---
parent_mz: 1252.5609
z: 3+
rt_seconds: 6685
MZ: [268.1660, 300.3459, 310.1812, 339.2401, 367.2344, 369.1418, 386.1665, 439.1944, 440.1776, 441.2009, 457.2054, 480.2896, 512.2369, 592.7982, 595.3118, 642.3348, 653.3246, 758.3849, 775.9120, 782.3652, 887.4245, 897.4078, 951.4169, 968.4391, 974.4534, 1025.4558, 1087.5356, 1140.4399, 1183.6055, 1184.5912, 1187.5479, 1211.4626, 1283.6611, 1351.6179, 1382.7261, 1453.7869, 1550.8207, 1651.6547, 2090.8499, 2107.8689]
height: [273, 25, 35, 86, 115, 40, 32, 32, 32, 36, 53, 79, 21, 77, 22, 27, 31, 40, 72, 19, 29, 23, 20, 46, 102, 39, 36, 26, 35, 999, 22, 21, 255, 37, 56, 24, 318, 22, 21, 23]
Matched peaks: {"y2 +ER(+6.02)": 310.1812, "y4 +AV": 480.2896, "y5 +D": 595.3118, "y6 +Y": 758.3849, "y7 +E": 887.4245, "y8 +S": 974.4534, "y9 +L": 1087.5356, "y10 +P": 1184.5912, "y10^2": 592.7982, "y11 +V": 1283.6611, "y11^2": 642.3348, "y12 +V": 1382.7261, "y13 +A": 1453.7869, "y14 +P": 1550.8207, "y14^2": 775.9120, "b3 +QEQ": 386.1665, "b4 +A": 457.2054, "b6 +PV": 653.3246, "b7 +E": 782.3652, "b8 +D": 897.4078, "b9 +A": 968.4391, "b10 +G": 1025.4558, "b14": 1351.6179, "b3-NH3": 369.1418, "b4-H2O": 439.1944, "b4-NH3": 440.1776, "b9-NH3": 951.4169, "b21-H3PO4": 2107.8689, "int(APV)": 268.1660, "int(VPAV)": 367.2344, "int(PVED)": 441.2009, "int(PVEDA)": 512.2369}
Ranked matches:
* QEQAPVEDAGPTGANEDDS(+79.97)DVPAVVPLSEYDAVER(+6.02) [probable, 90%]
* QEQAPVEDAGPT(+79.97)GANEDDSDVPAVVPLSEYDAVER(+6.02) [outside chance, 5%]
Modified residues: phosphorylation on S19 and a heavy SILAC label on R35; Formula: C148[13C]6H238N41O66P; Theoretical neutral mass: 3754.6466 Da; Precursor mass error: +3.8 ppm; Explained intensity: 92%; Bonds covered: 20 of 34; Species: Homo sapiens

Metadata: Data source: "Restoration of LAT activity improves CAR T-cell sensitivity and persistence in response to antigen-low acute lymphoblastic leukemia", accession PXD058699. Species of origin: Homo sapiens. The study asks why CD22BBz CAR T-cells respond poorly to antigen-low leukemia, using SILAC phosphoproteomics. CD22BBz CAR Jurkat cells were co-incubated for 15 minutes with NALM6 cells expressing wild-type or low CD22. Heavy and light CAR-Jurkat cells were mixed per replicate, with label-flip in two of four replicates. The sample: strain: Jurkat (CD22BBz CAR clone) co-incubated with NALM6; material: cells; time: 15 min co-incubation; extract: phosphopeptides (TiO2 and Fe-NTA enrichment); fraction: high pH fraction 6. The proteins were cleaved with trypsin. Instrument = Q Exactive HF-X; fragmentation = HCD.